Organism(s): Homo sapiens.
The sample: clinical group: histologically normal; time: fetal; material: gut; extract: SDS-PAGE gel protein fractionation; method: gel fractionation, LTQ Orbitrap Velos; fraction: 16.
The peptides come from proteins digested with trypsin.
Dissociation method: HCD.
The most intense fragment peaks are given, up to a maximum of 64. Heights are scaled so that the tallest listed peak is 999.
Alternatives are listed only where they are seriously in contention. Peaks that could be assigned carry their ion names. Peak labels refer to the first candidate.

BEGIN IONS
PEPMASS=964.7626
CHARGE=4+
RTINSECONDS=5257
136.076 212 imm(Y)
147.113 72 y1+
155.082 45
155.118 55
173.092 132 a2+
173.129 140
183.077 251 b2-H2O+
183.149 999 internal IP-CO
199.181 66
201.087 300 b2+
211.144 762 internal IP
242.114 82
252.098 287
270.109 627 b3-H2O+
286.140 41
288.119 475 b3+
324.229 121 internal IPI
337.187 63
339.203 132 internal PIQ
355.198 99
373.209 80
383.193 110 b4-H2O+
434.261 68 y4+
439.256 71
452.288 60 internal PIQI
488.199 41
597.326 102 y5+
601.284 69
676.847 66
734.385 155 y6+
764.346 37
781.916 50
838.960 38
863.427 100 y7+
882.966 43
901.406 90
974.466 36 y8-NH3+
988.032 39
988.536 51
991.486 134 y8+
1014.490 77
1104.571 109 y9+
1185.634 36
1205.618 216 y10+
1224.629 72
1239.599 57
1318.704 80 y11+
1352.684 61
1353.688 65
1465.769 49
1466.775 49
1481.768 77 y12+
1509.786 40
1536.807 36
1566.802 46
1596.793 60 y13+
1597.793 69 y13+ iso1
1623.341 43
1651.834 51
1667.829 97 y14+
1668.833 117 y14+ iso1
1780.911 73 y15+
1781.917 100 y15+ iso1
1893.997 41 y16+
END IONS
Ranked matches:
1. EASIPIINGLSDLYHPIQILADYLTLQEHYSSLK via the M+1 peak [0.50]
2. EASIPIIN[Deamidated]GLSDLYHPIQILADYLTLQEHYSSLK [0.30]
3. EASIPIINGLSDLYHPIQ[Deamidated]ILADYLTLQEHYSSLK [0.10]
Measured neutral mass: 3855.021 Da (M+1 peak)